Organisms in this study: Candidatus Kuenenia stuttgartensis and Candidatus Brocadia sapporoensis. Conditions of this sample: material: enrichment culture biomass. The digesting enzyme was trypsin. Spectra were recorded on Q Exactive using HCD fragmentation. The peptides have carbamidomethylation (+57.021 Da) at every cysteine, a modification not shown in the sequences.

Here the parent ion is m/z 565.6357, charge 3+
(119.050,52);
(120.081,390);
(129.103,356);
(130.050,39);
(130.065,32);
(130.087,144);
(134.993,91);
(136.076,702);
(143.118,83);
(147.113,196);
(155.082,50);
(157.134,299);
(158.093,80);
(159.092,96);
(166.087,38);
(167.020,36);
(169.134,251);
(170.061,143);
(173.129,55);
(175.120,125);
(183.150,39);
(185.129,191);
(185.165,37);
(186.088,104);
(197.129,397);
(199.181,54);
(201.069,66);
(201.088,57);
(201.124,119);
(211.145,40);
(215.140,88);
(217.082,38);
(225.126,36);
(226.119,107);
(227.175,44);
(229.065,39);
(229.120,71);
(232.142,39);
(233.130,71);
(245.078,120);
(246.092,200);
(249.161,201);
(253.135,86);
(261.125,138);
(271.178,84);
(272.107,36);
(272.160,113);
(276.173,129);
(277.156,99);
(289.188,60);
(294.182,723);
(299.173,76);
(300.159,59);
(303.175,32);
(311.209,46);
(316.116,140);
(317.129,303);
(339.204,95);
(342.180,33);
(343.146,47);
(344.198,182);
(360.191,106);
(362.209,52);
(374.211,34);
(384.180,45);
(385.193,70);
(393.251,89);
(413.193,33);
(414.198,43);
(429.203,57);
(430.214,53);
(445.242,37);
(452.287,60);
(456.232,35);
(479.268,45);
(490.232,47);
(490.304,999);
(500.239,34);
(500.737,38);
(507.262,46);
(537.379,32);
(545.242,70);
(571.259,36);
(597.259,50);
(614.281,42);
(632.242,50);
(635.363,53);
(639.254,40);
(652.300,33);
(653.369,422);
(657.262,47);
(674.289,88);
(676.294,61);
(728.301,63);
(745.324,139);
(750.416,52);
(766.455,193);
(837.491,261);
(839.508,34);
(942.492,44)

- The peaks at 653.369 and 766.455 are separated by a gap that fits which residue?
  Taking the difference yields 113.086, in agreement with leucine or isoleucine (L/I), residue mass 113.084.

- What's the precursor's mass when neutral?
  Applying (m/z − 1.00728) × 3 yields 1693.885 Da.

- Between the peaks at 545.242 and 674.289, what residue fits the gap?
  Here the gap is 129.047, a match for glutamate (E) with its residue mass of 129.043.

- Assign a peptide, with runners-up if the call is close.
  MNALDEALALYPVFK (0.99)

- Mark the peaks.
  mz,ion
147.113,y1+
294.182,y2+
393.251,y3+
197.129,y3++
490.304,y4+
653.369,y5+
766.455,y6+
837.491,y7+
246.092,b2+
317.129,b3+
430.214,b4+
545.242,b5+
674.289,b6+
745.324,b7+
129.103,y1-H2O+
130.087,y1-NH3+
276.173,y2-H2O+
277.156,y2-NH3+
229.065,b2-NH3+
657.262,b6-NH3+
728.301,b7-NH3+
157.134,int AL-CO
158.093,int NA-CO
185.129,int AL
186.088,int NA
201.088,int EA
201.124,int LD-CO
217.082,int DE-CO
229.120,int LD
233.130,int YP-CO
245.078,int DE
261.125,int YP
299.173,int NAL
300.159,int ALD
316.116,int DEA
344.198,int PVF
360.191,int YPV
374.211,int LYP
414.198,int NALD
429.203,int ALDE
507.262,int YPVF
120.081,imm(F)
136.076,imm(Y)

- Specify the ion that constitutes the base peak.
  m/z 490.304 = y4+; the last 4 residues (PVFK), charge 1+.

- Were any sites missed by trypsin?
  No site was missed.

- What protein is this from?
  Putative assembly protein (KsCSTR_37230, Q1Q6A1, Kuenenia stuttgartiensis), residues 370 to 384.

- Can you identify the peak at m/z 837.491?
  For m/z 837.491, the assignment is y7+: the last 7 residues (ALYPVFK), charge 1+.